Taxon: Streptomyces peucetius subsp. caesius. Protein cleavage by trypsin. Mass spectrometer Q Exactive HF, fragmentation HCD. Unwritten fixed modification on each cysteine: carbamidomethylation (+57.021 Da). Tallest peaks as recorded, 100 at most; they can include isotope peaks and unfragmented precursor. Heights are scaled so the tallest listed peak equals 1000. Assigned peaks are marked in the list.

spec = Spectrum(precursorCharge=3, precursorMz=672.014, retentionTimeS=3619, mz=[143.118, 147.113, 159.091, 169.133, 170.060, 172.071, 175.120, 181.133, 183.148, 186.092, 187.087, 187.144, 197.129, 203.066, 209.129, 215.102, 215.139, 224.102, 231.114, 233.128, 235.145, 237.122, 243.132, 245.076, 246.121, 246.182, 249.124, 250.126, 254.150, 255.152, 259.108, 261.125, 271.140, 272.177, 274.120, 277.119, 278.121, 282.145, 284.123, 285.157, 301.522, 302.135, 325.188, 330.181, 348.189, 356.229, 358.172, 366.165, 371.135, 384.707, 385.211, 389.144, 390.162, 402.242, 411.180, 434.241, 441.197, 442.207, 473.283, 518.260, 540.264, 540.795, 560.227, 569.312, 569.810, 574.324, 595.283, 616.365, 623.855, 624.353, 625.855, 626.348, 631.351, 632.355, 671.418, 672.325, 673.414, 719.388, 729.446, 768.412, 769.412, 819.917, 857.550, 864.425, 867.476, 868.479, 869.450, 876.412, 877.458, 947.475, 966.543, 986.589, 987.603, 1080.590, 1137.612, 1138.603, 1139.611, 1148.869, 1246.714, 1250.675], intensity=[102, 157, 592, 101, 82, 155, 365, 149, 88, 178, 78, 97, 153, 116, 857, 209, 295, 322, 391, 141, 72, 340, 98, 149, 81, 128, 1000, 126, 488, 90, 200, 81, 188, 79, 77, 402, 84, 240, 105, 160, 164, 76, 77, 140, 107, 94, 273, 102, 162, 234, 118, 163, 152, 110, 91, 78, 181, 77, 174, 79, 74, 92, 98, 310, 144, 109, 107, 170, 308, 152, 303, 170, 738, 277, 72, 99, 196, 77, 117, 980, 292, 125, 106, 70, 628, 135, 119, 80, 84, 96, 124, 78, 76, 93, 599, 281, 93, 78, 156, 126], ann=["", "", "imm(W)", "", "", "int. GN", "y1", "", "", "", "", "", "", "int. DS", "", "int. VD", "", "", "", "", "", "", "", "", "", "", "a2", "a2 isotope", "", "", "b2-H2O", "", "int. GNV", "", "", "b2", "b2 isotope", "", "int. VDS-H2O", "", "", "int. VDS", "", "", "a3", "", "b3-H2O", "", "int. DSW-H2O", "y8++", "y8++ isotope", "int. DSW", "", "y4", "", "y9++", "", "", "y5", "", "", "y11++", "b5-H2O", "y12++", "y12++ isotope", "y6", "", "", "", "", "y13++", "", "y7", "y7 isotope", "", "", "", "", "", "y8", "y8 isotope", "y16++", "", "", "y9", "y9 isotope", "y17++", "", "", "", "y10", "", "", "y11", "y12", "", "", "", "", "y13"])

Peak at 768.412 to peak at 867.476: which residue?
The step is 99.064; valine (V) has residue mass 99.068 and matches it.

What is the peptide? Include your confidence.
EFVDSWLGNVVHGTAGAVR (99%)

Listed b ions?
b2.

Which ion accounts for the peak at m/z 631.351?
Identity of m/z 631.351: y7 - the last 7 residues (GTAGAVR), charge 1+.

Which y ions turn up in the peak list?
y1, y4, y5, y6, y7, y8, y9, y10, y11, y12, y13, y16 and y17.

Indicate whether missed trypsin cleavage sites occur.
No missed sites.